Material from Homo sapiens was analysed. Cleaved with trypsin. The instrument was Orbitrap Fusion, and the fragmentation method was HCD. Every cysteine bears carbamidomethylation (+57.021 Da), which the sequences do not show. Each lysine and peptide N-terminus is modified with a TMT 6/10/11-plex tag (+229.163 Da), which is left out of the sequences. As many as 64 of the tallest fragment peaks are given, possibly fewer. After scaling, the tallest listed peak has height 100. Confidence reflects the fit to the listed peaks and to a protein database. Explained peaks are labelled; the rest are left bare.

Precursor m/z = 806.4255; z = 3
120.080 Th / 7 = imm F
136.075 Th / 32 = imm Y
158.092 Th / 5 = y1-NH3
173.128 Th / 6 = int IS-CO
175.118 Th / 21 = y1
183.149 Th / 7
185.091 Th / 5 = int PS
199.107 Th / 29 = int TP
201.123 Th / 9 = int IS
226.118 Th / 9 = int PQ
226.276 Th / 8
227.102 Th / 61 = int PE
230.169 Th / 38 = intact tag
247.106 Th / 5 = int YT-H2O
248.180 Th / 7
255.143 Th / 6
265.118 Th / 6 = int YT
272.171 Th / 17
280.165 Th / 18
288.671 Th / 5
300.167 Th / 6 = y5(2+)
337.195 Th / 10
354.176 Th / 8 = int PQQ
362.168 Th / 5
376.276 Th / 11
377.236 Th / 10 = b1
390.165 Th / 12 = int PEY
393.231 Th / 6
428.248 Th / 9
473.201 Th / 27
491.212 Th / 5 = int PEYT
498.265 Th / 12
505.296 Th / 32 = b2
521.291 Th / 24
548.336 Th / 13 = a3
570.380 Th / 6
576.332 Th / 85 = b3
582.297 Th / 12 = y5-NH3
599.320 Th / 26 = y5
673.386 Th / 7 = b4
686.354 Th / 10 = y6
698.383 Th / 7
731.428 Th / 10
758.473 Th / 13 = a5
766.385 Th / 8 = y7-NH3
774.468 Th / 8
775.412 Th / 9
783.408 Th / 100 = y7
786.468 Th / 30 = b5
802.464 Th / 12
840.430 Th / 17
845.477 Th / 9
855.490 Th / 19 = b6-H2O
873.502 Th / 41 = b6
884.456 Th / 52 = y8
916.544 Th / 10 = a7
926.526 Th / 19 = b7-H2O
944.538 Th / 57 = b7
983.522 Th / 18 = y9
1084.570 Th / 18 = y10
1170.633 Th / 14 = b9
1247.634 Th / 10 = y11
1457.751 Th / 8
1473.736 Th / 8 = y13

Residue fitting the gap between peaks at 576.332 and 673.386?
The gap equals 97.054 and corresponds to proline (P), which has a residue mass of 97.053.

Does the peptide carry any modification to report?
No, none to report.

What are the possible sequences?
FQAPISAPEYTVTPSPQQAR, 99%

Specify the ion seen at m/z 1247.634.
The ion y11 accounts for m/z 1247.634: the last 11 residues (YTVTPSPQQAR), charge 1+.

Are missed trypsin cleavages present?
Zero missed sites.